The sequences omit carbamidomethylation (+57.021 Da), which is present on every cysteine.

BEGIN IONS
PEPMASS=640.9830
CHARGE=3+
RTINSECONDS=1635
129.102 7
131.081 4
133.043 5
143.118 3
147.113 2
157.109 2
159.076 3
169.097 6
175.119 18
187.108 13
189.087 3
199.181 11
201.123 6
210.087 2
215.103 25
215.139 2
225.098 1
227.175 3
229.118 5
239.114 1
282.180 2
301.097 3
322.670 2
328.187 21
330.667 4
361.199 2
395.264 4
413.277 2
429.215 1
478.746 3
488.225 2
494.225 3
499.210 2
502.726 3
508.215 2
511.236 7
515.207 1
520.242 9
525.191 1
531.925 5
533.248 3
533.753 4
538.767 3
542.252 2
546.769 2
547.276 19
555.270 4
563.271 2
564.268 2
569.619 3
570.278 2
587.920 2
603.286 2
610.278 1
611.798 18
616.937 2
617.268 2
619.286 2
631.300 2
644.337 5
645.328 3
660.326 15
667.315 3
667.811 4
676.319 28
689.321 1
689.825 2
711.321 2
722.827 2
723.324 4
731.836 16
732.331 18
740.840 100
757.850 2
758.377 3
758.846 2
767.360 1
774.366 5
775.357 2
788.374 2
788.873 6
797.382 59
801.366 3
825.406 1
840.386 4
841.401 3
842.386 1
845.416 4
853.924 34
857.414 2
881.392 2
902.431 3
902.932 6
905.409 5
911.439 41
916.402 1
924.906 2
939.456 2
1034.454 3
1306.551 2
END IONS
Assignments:
y1 +R 175.119
y7 857.414
y7^2+ 429.215
y8^2+ +V 478.746
y9^2+ +H 547.276
y10^2+ +E 611.798
y11^2+ +E 676.319
y12^2+ +E 740.840
y13^2+ +I 797.382
y13^3+ 531.925
y14^2+ +L 853.924
y14^3+ 569.619
y15^2+ +D 911.439
b2 +VD 215.103
b3 +L 328.187
y1-18 157.109
y7-17 840.386
y8-17 939.456
y9-17^2+ 538.767
y10-17^2+ 603.286
y11-18^2+ 667.315
y11-17^2+ 667.811
y12-18^2+ 731.836
y12-17^2+ 732.331
y13-18^2+ 788.374
y13-17^2+ 788.873
y14-17^2+ 845.416
y15-18^2+ 902.431
y15-17^2+ 902.932
a2 187.108
int. SA-28 131.081
int. SA 159.076
int. LI-28 199.181
int. DL-28 201.123
int. LI 227.175
int. DL 229.118
int. EEEH 525.191
imm C(cam) 133.043
Call: VDLIEEEHVCSAAHRR
Confidence: 99%
Molecular formula: C79H129N27O27S
Mass error: -0.0 ppm
Protein match: Complement C3 (LOC127354389, A0A8C4HN87)
Observed mass: 1919.927 Da

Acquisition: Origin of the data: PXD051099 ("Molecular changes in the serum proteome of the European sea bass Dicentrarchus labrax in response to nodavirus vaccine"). The sample comes from Dicentrarchus labrax. Sample details: material: blood serum. Proteins were subjected to digestion with trypsin. Mass spectrometer: Orbitrap Exploris 480.